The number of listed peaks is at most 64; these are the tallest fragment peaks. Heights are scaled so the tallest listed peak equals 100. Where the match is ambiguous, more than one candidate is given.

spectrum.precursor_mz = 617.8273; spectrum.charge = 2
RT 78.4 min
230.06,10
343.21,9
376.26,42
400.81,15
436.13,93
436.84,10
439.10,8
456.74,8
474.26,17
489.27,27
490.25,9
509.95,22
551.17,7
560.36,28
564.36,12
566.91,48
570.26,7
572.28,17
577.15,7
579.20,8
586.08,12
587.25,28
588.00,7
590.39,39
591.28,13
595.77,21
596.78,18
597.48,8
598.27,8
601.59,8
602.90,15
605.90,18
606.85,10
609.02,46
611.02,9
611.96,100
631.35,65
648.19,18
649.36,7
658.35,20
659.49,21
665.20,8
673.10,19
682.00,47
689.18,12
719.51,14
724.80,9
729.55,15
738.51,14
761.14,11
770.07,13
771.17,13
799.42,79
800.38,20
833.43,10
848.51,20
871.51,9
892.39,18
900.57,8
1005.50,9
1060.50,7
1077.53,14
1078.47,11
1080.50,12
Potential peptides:
* [TMT6plex]-LMLPDTC[Carbamidomethyl]R (confidence 99%)
Modified residues: a TMT 6/10/11-plex tag on the N-terminus and carbamidomethylation on C7; Precursor error: -1.0 ppm; Matched intensity: 28%; Cleavages seen: 7 of 7; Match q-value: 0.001; Source protein: AP-3 complex subunit beta-2 (AP3B2, Q13367); Protein's organism: Homo sapiens; Observed mass: 1233.640 Da; Order not fixed by the main ion series: none
Fragment assignments: b1 (343.21) | y3 (436.13) | b2 (474.26) | y4 (551.17) | b3-17 (570.26) | b3 (587.25) | parent-18^2 (609.02) | y5 (648.19) | y5 M+1 (649.36) | b5 (799.42) | b5 M+1 (800.38) | y7 (892.39) | b6 (900.57) | b7 (1060.50)

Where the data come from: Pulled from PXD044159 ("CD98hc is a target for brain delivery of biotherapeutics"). Sample species: Homo sapiens. The sample was digested using trypsin. Spectra from Orbitrap Fusion, fragmentation method CID. Low-resolution MS/MS; allow 0.5 m/z on fragment masses.